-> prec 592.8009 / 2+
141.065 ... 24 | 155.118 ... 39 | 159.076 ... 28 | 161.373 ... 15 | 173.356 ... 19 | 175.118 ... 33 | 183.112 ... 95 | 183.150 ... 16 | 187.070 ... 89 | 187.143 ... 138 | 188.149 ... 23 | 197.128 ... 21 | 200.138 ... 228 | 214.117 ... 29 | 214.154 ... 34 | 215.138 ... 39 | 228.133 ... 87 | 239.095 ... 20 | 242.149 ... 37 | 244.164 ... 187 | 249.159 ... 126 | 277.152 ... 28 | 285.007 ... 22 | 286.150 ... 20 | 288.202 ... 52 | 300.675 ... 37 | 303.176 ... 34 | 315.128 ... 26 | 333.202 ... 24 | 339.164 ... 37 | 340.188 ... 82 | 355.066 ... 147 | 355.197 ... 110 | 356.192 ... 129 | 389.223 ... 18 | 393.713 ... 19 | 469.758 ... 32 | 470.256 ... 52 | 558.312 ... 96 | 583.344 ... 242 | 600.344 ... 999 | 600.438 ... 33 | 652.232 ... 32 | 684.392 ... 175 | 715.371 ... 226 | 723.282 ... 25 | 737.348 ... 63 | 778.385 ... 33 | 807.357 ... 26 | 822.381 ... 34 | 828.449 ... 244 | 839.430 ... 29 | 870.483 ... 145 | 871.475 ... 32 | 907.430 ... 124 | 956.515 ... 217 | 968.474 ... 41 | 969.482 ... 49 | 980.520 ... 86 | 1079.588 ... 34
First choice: GEQWTPIEPK
ID confidence: 99%
PTMs: none
Backbone bonds with an ion: 5 of 9
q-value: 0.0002
From protein: Cytochrome b-245 light chain (CYBA, P13498)
Protein positions: 128-137
Protein's organism: Homo sapiens
Neutral mass: 1183.587 Da
Annotated peaks: 159.076 [a2+], 187.070 [b2+], 244.164 [y2+], 315.128 [b3+], 340.188 [internal PIE], 355.197 [y3-H2O+], 583.344 [y5+], 684.392 [y6+], 980.520 [y8-H2O+]

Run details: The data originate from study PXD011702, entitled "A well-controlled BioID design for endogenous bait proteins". The sample comes from Homo sapiens. Recorded for this sample: strain: HCT116; material: cells; treatment: doxorubicin and biotin; dose: doxorubicin 1 µM; biotin 50 µM; time: 24 h; medium: McCoy's 5A with dialyzed FBS; extract: streptavidin enrichment of biotinylated proteins. The peptides come from proteins digested with trypsin. Run on Q Exactive. These are deconvoluted peaks, so an ion of higher charge, the precursor included, can appear at its 1+ m/z.